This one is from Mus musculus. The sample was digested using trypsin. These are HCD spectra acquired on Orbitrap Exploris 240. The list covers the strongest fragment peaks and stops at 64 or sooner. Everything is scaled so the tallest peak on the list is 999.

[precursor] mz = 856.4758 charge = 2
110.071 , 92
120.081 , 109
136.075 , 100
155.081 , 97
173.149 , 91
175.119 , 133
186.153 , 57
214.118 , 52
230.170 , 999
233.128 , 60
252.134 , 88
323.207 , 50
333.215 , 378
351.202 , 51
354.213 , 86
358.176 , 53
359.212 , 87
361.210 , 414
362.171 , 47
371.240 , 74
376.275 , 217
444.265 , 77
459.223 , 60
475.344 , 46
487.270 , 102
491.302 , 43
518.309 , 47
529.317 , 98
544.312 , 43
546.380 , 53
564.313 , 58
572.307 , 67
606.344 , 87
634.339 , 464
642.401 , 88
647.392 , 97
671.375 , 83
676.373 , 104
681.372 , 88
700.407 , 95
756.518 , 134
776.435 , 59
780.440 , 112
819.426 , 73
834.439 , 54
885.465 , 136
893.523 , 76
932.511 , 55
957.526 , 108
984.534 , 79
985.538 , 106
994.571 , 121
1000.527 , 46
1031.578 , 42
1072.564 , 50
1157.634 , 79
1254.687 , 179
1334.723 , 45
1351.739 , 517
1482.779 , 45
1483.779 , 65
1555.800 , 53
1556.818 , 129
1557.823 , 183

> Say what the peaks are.
175.119 y1+, 371.240 y3+, 518.309 y4+, 681.372 y5+, 780.440 y6+, 893.523 y7+, 994.571 y8+, 1157.634 y9+, 1254.687 y10+, 1351.739 y11+, 676.373 y11++, 361.210 b1+, 819.426 b5+, 932.511 b6+, 1031.578 b7+, 354.213 y3-NH3+, 1334.723 y11-NH3+, 333.215 a1+, 358.176 int PPY, 362.171 int PYT, 459.223 int PPYT, 572.307 int PPYTI, 671.375 int PPYTIV, 120.081 imm. F, 136.075 imm. Y, 230.170 intact tag

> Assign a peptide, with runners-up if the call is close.
1. [TMT6plex]-MPPYTIVYFPVR, 99%
Probably co-isolated: [TMT6plex]-ELGIWEPLAVK[TMT6plex] (2+, m/z 857.02): 376.275 y1+, 475.344 y2+, 529.317 b3+, 546.380 y3+, 642.401 b4+, 756.518 y5+, 957.526 b6+